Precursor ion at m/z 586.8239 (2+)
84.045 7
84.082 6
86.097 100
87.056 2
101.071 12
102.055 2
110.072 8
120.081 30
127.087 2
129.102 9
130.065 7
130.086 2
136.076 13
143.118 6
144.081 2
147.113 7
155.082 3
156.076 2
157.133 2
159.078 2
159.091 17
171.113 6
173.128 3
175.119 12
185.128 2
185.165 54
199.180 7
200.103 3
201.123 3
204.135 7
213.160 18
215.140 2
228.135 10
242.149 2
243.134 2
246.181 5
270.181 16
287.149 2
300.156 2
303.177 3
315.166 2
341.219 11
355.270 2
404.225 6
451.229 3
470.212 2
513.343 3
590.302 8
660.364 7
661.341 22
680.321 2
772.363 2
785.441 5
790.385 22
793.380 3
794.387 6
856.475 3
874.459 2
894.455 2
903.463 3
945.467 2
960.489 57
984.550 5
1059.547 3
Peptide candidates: {"LVGLEAWTQR": "99%"}
Share of listed intensity explained: 65% | Backbone bonds with an ion: 9 of 9 | Species: Homo sapiens | Residues whose order the peaks leave open: none
Fragment annotation: imm. E-H2O = 84.05; imm. L/I = 86.10; imm. Q = 101.07; imm. E = 102.06; internal-GL-CO = 143.12; imm. W = 159.09; internal-GL = 171.11; y1 = 175.12; a2 = 185.17; b2 = 213.16; internal-LE-CO = 215.14; internal-LE = 243.13; b3 = 270.18; internal-GLE = 300.16; y2 = 303.18; y3 = 404.23; y4 = 590.30; y5 = 661.34; y6 = 790.39; y7 = 903.46; y8 = 960.49; y9 = 1059.55

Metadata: The origin of the sample is Homo sapiens. The sample: run type: fraction series; strain: MHCC97H; material: cells; health: hepatocellular carcinoma; method: Q Exactive, data-dependent LC-MS/MS; fraction: fraction 15. Dissociation method: HCD.